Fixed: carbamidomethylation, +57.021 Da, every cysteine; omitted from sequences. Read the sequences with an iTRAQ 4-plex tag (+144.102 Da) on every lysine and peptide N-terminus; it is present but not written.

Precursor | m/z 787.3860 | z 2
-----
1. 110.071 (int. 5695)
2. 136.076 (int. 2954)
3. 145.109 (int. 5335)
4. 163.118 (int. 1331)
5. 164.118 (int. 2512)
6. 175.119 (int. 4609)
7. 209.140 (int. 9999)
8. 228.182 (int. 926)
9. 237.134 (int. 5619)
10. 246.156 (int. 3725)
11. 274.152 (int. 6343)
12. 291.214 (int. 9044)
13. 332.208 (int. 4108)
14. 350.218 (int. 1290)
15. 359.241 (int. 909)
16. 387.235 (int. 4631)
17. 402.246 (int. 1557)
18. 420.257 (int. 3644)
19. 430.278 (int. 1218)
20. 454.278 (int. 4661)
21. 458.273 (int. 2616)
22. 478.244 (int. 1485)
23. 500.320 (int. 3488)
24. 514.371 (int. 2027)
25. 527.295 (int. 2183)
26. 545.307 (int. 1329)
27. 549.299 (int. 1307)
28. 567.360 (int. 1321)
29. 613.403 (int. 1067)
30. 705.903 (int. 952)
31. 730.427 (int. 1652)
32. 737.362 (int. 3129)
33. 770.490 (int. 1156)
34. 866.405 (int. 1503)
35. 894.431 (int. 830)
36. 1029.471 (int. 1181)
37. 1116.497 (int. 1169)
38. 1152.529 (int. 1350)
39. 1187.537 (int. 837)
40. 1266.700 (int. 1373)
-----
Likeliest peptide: ELASYEGMEEK
Est. probability: 99%
Next best: none
Mods: only the fixed ones
Chemical formula: C62[13C]6H108N14[15N]2O24S
Bonds covered: 10 of 10
Precursor neutral mass: 1572.757 Da
Residues the ladder does not order: none
Labelled peaks: 291.214 y1+, 420.257 y2+, 549.299 y3+, 737.362 y5+, 866.405 y6+, 1029.471 y7+, 1116.497 y8+, 1187.537 y9+, 274.152 b1+, 387.235 b2+, 458.273 b3+, 545.307 b4+, 894.431 b7+, 402.246 y2-H2O+, 527.295 b4-H2O+, 246.156 a1+, 359.241 a2+, 430.278 a3+, 136.076 Imm-Y, 145.109 whole tag

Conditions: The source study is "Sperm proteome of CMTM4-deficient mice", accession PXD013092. The sample was taken from Mus musculus. Experimental condition: material: sperm; itraq mix: Cmtm4 knockout and wild type. Digestion enzyme: trypsin. The mass spectrometer was Q Exactive.